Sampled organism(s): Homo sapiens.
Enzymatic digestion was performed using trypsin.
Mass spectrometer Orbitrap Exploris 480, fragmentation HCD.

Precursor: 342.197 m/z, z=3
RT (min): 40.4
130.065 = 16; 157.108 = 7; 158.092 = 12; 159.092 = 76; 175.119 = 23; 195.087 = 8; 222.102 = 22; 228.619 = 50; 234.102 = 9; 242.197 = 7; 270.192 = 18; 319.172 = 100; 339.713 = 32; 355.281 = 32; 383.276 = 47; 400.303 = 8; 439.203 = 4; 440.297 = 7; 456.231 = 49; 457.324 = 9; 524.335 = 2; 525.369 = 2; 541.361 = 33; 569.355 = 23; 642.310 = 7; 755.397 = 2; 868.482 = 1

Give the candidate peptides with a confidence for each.
RLLWHGSR
Match probability: 99%

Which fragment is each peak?
y1-18: 157.108
y1-17: 158.092
imm. W: 159.092
y1: 175.119
internal HG: 195.087
y4^2: 228.619
a2: 242.197
b2: 270.192
y3: 319.172
a3: 355.281
b3: 383.276
y4-17: 439.203
y4: 456.231
a4: 541.361
b4: 569.355
y5: 642.310
y6: 755.397
y7: 868.482

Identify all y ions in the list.
y1, y3, y4, y5, y6 and y7.

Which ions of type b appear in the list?
b2, b3 and b4.